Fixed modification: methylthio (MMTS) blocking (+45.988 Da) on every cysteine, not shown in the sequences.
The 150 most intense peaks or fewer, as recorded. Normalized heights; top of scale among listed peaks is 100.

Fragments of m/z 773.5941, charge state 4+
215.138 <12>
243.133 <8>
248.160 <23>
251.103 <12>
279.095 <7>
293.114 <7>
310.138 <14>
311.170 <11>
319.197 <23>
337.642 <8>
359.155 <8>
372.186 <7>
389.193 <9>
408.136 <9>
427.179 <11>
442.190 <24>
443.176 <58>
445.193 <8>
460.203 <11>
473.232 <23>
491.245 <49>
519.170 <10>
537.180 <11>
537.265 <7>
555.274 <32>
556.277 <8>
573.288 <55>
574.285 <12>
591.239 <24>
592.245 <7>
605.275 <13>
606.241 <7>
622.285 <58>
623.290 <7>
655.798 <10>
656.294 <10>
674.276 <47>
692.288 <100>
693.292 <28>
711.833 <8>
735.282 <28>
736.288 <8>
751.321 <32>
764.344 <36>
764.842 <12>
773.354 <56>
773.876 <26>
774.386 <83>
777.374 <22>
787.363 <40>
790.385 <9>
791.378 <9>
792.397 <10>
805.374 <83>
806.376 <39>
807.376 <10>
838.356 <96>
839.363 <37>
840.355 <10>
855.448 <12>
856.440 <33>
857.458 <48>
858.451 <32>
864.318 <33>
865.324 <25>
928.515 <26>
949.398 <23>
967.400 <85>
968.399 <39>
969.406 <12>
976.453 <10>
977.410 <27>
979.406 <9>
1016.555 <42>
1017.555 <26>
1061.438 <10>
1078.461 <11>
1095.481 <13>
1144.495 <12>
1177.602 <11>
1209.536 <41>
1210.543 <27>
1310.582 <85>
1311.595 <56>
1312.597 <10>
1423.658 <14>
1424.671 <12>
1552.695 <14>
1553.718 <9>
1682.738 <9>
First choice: TMKDDTIPTEDYEEITK[Glutaryl]ESEMGDATK
ID confidence: 90%
Next best: n/a
PTMs: glutarylation on K17 | Chemical formula: C128H203N29O55S2 | Matched intensity: 63% | Protein: Uridine permease (FUI1, P38196) | Order not shown by the fragments: T1-D5, T9-E13, G22-D23, T25-K26
Interpreted peaks: y2 (248.160); y3 (319.197); y5 (491.245); y6 (622.285); y7 (751.321); y8 (838.356); y9 (967.400); y10 (1209.536); y10^2+ (605.275); y11 (1310.582); y11^2+ (655.798); y12 (1423.658); y13 (1552.695); y18^2+ (1095.481); b5 (591.239); b6 (692.288); b7 (805.374); y5-H2O (473.232); y9-H2O (949.398); b6-H2O (674.276); b6-H2O^2+ (337.642); b7-H2O (787.363); a7 (777.374); TI internal (215.138); EI internal (243.133); DY-CO internal (251.103); DY internal (279.095); YE internal (293.114); KDD internal (359.155); EDY internal (408.136); PTED internal (443.176); DDTI internal (445.193); KDDT internal (460.203); EDYE internal (537.180); PTEDY internal (606.241); PTEDYE internal (735.282); b5 iso1 (592.245); y6 iso1 (623.290); y11^2+ iso1 (656.294); b6 iso1 (693.292); PTEDYE internal iso1 (736.288); b7 iso1 (806.376); b7 iso2 (807.376); y8 iso1 (839.363); y9 iso1 (968.399); y9 iso2 (969.406); y10 iso1 (1210.543); y11 iso1 (1311.595); y11 iso2 (1312.597); y12 iso1 (1424.671)

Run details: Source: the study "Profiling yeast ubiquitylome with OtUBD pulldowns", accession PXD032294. Sample from Saccharomyces cerevisiae. The sample: material: whole cell lysate, affinity pulldown eluate; medium: YPD; time: mid-exponential phase. The proteins underwent trypsin digestion. Data were collected on Q Exactive.